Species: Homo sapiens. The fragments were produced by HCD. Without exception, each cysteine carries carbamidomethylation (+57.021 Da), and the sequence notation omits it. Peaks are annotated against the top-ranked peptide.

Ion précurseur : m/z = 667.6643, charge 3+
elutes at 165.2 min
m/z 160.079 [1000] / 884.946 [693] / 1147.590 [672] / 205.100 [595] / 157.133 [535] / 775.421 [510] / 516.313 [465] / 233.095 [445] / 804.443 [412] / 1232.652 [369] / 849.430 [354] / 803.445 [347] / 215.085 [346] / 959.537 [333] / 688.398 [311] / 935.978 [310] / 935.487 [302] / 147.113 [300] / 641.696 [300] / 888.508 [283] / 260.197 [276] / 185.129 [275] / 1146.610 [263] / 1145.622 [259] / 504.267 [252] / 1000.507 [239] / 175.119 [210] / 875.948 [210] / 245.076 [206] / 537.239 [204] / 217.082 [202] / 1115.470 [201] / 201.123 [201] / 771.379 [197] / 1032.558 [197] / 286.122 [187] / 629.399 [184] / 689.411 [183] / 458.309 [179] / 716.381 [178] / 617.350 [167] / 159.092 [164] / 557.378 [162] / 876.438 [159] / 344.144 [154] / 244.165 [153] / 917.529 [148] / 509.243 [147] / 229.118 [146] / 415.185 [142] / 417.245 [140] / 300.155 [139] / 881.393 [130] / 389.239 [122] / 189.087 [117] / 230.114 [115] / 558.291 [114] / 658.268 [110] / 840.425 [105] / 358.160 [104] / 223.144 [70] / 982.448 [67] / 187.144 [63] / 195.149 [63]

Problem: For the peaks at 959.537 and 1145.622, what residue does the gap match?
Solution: Subtraction gives 186.085, which matches the residue mass of tryptophan (W) (186.079).

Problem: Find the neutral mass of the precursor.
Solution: Take the m/z, subtract 1.00728, multiply what remains by 3, and you get 1999.971 Da.

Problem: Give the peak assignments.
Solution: 147.113: y1 +K, 260.197: y2 +L, 389.239: y3 +E, 504.267: y4 +D, 617.350: y5 +I, 775.421: y7 +SA, 888.508: y8 +L, 959.537: y9 +A, 1145.622: y10 +W, 1232.652: y11 +S, 771.379: y14++ +DGH, 849.430: y16++ +GV, 884.946: y17++ +A, 233.095: b2 +MT, 840.425: y16-H2O++, 875.948: y17-H2O++, 876.438: y17-NH3++, 215.085: b2-H2O, 286.122: b3-H2O, 205.100: a2, 157.133: int. AL-CO, 185.129: int. AL, 201.123: int. LS, 217.082: int. DE-CO, 229.118: int. ID, 230.114: int. TAG, 245.076: int. DE, 300.155: int. AID, 358.160: int. IDE, 159.092: immonium W

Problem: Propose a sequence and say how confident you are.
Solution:
1) MTAGVDGHSWALSAIDELK - confident, 99%

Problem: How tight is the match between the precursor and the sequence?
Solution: Referenced to the computed m/z of 667.6631, the error is +1.9 ppm.